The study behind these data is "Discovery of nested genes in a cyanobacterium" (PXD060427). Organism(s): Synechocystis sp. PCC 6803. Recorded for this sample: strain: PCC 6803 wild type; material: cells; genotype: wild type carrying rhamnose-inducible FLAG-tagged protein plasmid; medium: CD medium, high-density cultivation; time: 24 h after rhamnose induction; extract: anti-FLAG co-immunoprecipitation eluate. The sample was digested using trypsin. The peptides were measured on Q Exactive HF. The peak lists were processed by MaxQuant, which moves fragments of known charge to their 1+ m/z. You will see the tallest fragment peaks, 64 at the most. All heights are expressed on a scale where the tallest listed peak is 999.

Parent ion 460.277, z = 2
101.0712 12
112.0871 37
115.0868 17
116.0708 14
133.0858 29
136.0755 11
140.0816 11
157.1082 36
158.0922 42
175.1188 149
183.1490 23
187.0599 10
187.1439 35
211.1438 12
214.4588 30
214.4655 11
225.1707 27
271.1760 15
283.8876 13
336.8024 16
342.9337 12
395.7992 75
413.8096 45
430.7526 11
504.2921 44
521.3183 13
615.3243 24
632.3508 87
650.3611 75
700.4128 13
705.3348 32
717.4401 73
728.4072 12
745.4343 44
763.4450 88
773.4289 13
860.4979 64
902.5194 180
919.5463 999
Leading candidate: RLAYQIR - 0.99
Bond coverage: 5 of 6
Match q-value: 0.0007
From protein: Small ribosomal subunit protein bS6 (rpsF, P73636)
Taxon: Synechocystis sp.
Neutral mass: 918.539 Da
Residues the ladder does not order: A3-Y4
Fragment annotation:
y(1) 175.1188
y(5) 650.3611
y(6) 763.4450
b(4) 504.2921
b(5) 632.3508
b(6) 745.4343
y(1)-H2O 157.1082
y(1)-NH3 158.0922
y(2)-NH3 271.1760
b(5)-NH3 615.3243
b(6)-NH3 728.4072
a(6) 717.4401
prec 919.5463
immonium Q 101.0712
immonium R-NH3 112.0871
immonium Y 136.0755